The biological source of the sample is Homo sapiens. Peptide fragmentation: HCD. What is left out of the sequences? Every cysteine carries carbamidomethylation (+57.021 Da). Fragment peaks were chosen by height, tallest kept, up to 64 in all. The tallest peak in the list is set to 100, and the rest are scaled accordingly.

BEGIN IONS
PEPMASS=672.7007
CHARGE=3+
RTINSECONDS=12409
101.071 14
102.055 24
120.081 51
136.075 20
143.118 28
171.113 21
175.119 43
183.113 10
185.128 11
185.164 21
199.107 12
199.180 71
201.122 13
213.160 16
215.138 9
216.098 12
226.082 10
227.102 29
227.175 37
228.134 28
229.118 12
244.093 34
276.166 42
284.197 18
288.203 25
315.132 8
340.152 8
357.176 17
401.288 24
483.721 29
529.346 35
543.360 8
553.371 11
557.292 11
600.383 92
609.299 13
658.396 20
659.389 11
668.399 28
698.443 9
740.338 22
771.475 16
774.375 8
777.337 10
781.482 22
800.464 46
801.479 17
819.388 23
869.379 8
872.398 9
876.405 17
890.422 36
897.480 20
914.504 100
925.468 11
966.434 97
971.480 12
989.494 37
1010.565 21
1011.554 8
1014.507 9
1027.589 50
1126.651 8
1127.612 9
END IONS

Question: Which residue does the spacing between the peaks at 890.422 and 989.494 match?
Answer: A difference of 99.072 is observed; it matches valine (V), residue mass 99.068.

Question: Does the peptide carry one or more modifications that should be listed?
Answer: The answer is no.

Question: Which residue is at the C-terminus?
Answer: Arginine, symbol R.

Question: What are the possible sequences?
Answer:
1) ILGFDTGDAVLNEAAQILR - 99%

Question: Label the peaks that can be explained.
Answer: 175.12 (y1 +R) | 288.20 (y2 +L) | 401.29 (y3 +I) | 529.35 (y4 +Q) | 600.38 (y5 +A) | 800.46 (y7 +EA) | 914.50 (y8 +N) | 1027.59 (y9 +L) | 1126.65 (y10 +V) | 227.18 (b2 +IL) | 284.20 (b3 +G) | 819.39 (b8) | 890.42 (b9 +A) | 989.49 (b10 +V) | 897.48 (y8-17) | 1010.57 (y9-17) | 971.48 (b10-18) | 199.18 (a2) | 143.12 (internal LG-28) | 171.11 (internal LG) | 185.16 (internal VL-28) | 213.16 (internal VL) | 216.10 (internal NE-28) | 226.08 (internal NE-18) | 228.13 (internal LN) | 244.09 (internal NE) | 315.13 (internal NEA) | 357.18 (internal LNE) | 101.07 (Q immonium) | 102.06 (E immonium) | 120.08 (F immonium)

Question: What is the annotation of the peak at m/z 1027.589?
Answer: The peak at m/z 1027.589 is y9: the last 9 residues (LNEAAQILR), charge 1+.